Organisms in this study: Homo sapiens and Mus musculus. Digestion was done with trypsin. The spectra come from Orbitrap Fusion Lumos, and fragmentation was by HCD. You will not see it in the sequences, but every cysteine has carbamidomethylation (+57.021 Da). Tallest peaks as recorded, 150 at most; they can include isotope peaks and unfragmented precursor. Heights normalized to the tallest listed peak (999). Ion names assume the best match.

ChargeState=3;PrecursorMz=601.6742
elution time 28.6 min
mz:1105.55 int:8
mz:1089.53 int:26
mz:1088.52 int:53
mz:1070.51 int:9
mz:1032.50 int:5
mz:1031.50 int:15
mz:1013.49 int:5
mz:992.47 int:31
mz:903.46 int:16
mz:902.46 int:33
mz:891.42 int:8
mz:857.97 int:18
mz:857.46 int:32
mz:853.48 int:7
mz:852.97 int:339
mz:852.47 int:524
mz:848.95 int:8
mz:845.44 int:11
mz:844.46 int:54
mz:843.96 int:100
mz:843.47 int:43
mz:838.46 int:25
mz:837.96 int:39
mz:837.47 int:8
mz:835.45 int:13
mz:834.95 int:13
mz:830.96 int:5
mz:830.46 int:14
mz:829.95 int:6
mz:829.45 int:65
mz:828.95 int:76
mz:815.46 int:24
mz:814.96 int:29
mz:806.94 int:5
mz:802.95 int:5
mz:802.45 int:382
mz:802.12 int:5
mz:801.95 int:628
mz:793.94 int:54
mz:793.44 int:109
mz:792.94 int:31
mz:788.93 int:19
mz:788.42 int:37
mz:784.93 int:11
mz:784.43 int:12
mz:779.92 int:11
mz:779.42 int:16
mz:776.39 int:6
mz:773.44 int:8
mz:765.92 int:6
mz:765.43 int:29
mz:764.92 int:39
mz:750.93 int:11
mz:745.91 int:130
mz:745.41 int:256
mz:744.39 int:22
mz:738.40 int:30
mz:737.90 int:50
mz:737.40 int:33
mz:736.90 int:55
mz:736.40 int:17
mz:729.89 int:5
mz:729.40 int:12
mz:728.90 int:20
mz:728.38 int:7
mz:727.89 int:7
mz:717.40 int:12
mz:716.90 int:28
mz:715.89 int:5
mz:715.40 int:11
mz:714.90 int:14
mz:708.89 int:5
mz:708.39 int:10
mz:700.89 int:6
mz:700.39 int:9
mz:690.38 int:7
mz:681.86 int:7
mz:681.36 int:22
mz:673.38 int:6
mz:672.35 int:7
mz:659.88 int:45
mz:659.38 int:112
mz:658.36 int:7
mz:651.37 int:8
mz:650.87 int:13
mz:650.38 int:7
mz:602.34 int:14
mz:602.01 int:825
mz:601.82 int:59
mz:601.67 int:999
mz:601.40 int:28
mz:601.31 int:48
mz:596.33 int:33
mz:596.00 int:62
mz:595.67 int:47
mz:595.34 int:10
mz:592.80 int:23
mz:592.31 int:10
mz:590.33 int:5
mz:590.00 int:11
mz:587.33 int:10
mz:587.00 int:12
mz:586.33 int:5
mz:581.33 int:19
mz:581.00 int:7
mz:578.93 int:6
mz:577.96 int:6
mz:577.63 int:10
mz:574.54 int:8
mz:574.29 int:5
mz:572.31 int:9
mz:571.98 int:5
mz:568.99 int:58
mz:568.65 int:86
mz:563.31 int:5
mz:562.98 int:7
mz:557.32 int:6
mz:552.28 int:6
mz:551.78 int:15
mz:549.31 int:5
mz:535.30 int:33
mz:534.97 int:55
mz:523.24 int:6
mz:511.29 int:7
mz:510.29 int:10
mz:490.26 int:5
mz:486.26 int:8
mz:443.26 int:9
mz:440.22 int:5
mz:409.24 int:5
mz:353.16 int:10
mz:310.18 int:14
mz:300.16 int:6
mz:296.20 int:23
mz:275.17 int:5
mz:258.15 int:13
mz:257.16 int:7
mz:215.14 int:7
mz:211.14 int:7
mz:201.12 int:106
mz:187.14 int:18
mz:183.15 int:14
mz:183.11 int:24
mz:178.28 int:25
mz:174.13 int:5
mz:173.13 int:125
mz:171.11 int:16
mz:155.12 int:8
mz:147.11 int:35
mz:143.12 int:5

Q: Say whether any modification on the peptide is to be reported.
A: No, nothing to report.

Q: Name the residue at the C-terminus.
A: K, that is, lysine.

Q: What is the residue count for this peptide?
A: Length: 16 residues.

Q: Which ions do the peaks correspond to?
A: {"143.12": "internal-LG-28", "147.11": "y1", "171.11": "internal-LG", "173.13": "a2", "174.13": "a2 iso1", "183.11": "b2-18", "187.14": "internal-TL-28", "201.12": "b2", "215.14": "internal-TL", "257.16": "y2-18", "258.15": "y2-17", "275.17": "y2", "296.20": "b3-18", "486.26": "b5", "490.26": "y4", "534.97": "y14(3+)", "535.30": "y14(3+) iso1", "557.32": "b10(2+)", "568.65": "y15(3+)", "568.99": "y15(3+) iso1", "595.67": "precursor-18(3+)", "596.00": "precursor-17(3+)", "596.33": "precursor-17(3+) iso1", "601.67": "precursor(3+)", "602.01": "precursor(3+) iso1", "602.34": "precursor(3+) iso2", "650.38": "y11-18(2+)", "650.87": "y11-17(2+)", "651.37": "y11-17(2+) iso1", "659.38": "y11(2+)", "659.88": "y11(2+) iso1", "690.38": "y6", "708.39": "y12-17(2+)", "708.89": "y12-17(2+) iso1", "716.90": "y12(2+)", "717.40": "y12(2+) iso1", "736.40": "y13-18(2+)", "736.90": "y13-17(2+)", "737.40": "y13-17(2+) iso1", "737.90": "y13-17(2+) iso2", "738.40": "y13-17(2+) iso3", "745.41": "y13(2+)", "745.91": "y13(2+) iso1", "764.92": "b14(2+)", "765.43": "b14(2+) iso1", "765.92": "b14(2+) iso2", "792.94": "y14-18(2+)", "793.44": "y14-17(2+)", "793.94": "y14-17(2+) iso1", "801.95": "y14(2+)", "802.45": "y14(2+) iso1", "802.95": "y14(2+) iso2", "828.95": "b15(2+)", "829.45": "b15(2+) iso1", "829.95": "b15(2+) iso2", "843.47": "y15-18(2+)", "843.96": "y15-17(2+)", "844.46": "y15-17(2+) iso1", "852.47": "y15(2+)", "852.97": "y15(2+) iso1", "853.48": "y15(2+) iso2"}

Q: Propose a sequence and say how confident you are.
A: VTLGDTLTRRSISQQK
Posterior probability: 99%